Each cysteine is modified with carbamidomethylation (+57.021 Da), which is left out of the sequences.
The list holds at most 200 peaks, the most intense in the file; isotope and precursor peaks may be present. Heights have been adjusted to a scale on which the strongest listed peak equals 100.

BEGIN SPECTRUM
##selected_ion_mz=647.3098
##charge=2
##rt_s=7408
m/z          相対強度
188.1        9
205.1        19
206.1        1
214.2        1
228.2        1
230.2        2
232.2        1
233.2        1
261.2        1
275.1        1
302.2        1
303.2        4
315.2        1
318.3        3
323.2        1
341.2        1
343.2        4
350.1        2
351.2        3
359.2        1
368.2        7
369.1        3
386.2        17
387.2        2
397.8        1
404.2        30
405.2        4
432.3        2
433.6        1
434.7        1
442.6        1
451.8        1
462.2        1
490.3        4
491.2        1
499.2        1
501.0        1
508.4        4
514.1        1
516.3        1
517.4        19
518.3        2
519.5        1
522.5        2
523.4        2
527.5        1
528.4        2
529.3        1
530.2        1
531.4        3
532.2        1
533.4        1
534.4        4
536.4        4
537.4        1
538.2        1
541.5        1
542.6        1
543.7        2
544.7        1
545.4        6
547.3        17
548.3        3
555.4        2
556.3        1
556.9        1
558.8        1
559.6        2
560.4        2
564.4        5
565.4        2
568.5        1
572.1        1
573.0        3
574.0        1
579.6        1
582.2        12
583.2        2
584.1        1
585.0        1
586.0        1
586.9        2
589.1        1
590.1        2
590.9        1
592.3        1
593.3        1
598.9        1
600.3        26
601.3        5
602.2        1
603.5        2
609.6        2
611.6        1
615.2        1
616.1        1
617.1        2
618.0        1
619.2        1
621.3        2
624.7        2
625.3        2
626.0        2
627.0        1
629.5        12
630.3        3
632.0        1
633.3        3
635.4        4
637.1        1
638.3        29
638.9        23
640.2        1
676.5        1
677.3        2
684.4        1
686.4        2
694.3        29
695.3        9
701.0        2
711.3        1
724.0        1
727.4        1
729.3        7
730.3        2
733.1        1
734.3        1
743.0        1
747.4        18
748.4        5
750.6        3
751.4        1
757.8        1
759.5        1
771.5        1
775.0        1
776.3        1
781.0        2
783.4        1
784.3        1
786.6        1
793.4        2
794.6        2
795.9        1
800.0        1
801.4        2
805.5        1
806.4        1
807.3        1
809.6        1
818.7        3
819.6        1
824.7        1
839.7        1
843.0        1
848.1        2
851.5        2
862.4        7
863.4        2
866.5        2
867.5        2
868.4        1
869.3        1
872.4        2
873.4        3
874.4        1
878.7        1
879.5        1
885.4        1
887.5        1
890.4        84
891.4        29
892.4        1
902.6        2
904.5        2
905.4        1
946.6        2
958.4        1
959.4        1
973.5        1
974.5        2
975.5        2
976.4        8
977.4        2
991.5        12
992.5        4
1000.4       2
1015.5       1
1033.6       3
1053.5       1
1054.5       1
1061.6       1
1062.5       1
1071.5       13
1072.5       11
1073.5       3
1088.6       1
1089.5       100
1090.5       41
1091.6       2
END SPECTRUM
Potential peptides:
1. SSGATPVFDNIW 99%
Molecular formula: C59H84N14O19
Matched intensity: 62%
Bond coverage: 7 of 11
Observed mass: 1292.605 Da
Specificity: one end was not made by the enzyme
Residues the ladder does not order: S1-A4, P6-V7
Assignments:
- 205.1: y1
- 318.3: y2
- 432.3: y3
- 547.3: y4
- 694.3: y5
- 890.4: y7
- 991.5: y8
- 303.2: b4
- 404.2: b5
- 600.3: b7
- 747.4: b8
- 862.4: b9
- 976.4: b10
- 1089.5: b11
- 188.1: y1-17
- 873.4: y7-17
- 386.2: b5-18
- 729.3: b8-18
- 1071.5: b11-18
- 638.3: prec-18(2+)
- 405.2: b5 iso1
- 548.3: y4 iso1
- 601.3: b7 iso1
- 695.3: y5 iso1
- 730.3: b8-18 iso1
- 748.4: b8 iso1
- 863.4: b9 iso1
- 874.4: y7-17 iso1
- 891.4: y7 iso1
- 977.4: b10 iso1
- 992.5: y8 iso1
- 1090.5: b11 iso1

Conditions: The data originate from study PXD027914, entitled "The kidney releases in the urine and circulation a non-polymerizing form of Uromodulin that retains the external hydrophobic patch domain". The sample was obtained from Homo sapiens. Sample details: method: Orbitrap Fusion Lumos, chymotrypsin digest, CID. Enzyme used for proteolysis: chymotrypsin. Tandem mass spectra were obtained by CID. Fragment masses are of low resolution, good to about 0.5 m/z.